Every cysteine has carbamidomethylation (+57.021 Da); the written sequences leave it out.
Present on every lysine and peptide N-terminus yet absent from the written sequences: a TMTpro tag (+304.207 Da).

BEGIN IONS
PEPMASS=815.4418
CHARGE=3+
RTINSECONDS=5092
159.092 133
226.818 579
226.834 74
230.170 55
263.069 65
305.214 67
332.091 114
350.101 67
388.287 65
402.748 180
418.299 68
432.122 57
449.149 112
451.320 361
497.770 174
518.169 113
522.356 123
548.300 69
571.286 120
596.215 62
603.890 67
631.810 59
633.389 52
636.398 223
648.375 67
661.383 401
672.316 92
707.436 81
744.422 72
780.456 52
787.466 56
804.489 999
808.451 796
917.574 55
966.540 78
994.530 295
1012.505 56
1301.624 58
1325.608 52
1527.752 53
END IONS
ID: EGGIFWM(+15.99)DSLAIPANAK (0.98)
PTMs: oxidation on M7 | Precursor error: -1.3 ppm | Matched intensity: 72% | Precursor neutral mass: 2443.304 Da | Stretches of unproven order: E1-G3, M7-A11
Ion assignments: 159.092 is imm. W; 263.069 is M(+15.99)D internal; 305.214 is intact tag; 332.091 is M(+15.99)DS-18 internal; 350.101 is M(+15.99)DS internal; 402.748 is y5^2+; 449.149 is WM(+15.99)D internal; 451.320 is y1; 522.356 is y2; 548.300 is b3; 596.215 is FWM(+15.99)D internal; 633.389 is a4; 636.398 is y3; 661.383 is b4; 707.436 is y4; 780.456 is a5; 787.466 is y5-17; 804.489 is y5; 808.451 is b5; 917.574 is y6; 966.540 is a6; 994.530 is b6; 1325.608 is b9-18; 1527.752 is b11

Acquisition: The digestion used trypsin. The spectra were recorded on Orbitrap Fusion Lumos.